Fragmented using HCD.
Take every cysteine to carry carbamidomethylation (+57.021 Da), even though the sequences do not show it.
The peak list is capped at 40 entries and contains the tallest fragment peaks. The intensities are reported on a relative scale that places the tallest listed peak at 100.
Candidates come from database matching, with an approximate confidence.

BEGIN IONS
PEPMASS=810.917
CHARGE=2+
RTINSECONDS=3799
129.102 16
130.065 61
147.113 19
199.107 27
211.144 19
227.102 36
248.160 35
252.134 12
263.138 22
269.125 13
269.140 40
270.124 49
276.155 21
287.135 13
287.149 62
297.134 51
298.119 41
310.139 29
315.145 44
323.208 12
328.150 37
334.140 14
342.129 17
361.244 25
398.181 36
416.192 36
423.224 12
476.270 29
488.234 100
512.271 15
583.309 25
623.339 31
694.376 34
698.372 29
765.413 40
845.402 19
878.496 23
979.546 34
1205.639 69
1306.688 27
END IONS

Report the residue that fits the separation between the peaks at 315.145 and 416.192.
Difference 101.047, in line with threonine (T) (residue mass 101.048).

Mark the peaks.
m/z 129.102: y1-H2O
m/z 147.113: y1
m/z 199.107: internal-TP
m/z 227.102: internal-PE
m/z 248.160: y2
m/z 287.149: a2
m/z 297.134: b2-H2O
m/z 298.119: b2-NH3
m/z 310.139: internal-TPE-H2O
m/z 315.145: b2
m/z 328.150: internal-TPE
m/z 334.140: internal-AFD
m/z 361.244: y3
m/z 398.181: b3-H2O
m/z 416.192: b3
m/z 476.270: y4
m/z 512.271: internal-PETLA
m/z 583.309: internal-PETLAA
m/z 623.339: y5
m/z 694.376: y6
m/z 765.413: y7
m/z 878.496: y8
m/z 979.546: y9
m/z 1205.639: y11
m/z 1306.688: y12

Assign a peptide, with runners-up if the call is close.
- QWTPETLAAFDLTK, probability 99%

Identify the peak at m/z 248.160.
m/z 248.160: y2, the last 2 residues (TK), charge 1+.

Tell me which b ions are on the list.
b2 and b3.